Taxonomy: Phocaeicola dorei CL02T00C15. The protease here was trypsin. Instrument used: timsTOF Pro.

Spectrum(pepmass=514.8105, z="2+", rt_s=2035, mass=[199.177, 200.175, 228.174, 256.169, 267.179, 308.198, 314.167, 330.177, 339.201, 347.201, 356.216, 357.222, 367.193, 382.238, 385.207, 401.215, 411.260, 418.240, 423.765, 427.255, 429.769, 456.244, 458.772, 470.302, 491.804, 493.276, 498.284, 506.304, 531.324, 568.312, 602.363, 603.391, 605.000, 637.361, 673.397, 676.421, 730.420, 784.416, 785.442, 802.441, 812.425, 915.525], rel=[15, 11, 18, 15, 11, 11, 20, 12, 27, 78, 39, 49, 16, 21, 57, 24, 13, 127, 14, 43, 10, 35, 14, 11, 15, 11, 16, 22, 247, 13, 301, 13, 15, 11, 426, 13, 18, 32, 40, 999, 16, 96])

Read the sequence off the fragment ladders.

Neutral precursor mass: 1027.606 Da, from m/z 514.8105 at charge 2+.

The y series is read from the C-terminus and starts from water plus a proton (19.018):
y? 347.201: +328.183 = residues left unassigned
y? 418.240: +71.039 = A
y? 531.324: +113.084 = L/I
y? 602.363: +71.039 = A
y? 673.397: +71.034 = A
y? 802.441: +129.044 = E
y? 915.525: +113.084 = L/I
MH+ - last y ion: 113.09 = L/I

b series read N-terminus first; origin at a proton (1.007):
b? 356.216: +355.209 = residues left unassigned
b? 427.255: +71.039 = A
b? 498.284: +71.029 = A

These steps get as far as LLEAALA[gap 328.183], leaving the gaps open. Read L as L or I.

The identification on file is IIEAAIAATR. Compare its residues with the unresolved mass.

- ATR: calculated 328.186, observed 328.183
The whole peptide comes to 1027.603 Da, against 1027.606 measured.

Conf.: 99%
Ions assigned: y3 at 347.201, y4 at 418.240, y5 at 531.324, y6 at 602.363, y7 at 673.397, y8 at 802.441, y9 at 915.525, b3 at 356.216, b4 at 427.255, b5 at 498.284, y3-17 at 330.177, y4-17 at 401.215, a2 at 199.177, int(IEAA) at 385.207